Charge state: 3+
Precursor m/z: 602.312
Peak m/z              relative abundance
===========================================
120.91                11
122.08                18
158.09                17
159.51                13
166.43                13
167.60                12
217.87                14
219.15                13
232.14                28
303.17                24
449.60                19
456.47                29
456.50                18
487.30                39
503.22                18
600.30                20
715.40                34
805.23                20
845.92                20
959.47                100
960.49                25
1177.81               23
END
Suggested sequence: NAPAFVFVDEIDAIAGR, probability 90%
PTMs: none
Molecular formula: C82H125N21O25
Bonds covered: 6 of 16
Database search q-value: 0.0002
Stretches of unproven order: N1-V6, F7-V8, D9-E10, I11-D12, A13-I14, G16-R17
Marked peaks: 158.09 a2, 232.14 y2, 303.17 y3, 487.30 y5, 600.30 b6, 715.40 y7, 959.47 y9

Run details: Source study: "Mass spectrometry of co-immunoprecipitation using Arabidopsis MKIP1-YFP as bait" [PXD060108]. Organism of origin: Arabidopsis thaliana. Soluble leaf proteins immunoprecipitated with anti-YFP µMACS beads; TCA precipitation, microwave trypsin digestion, optional Phoenix cleanup; nanoAcquity C18 90-min gradient, Q Exactive DDA top12 HCD; MaxQuant. The sample: strain: Col-0; extract: anti-YFP co-immunoprecipitate. The digestion used trypsin. Spectra from Q Exactive. Peaks come from MaxQuant's processed lists, in which most multiply charged fragments are given as 1+.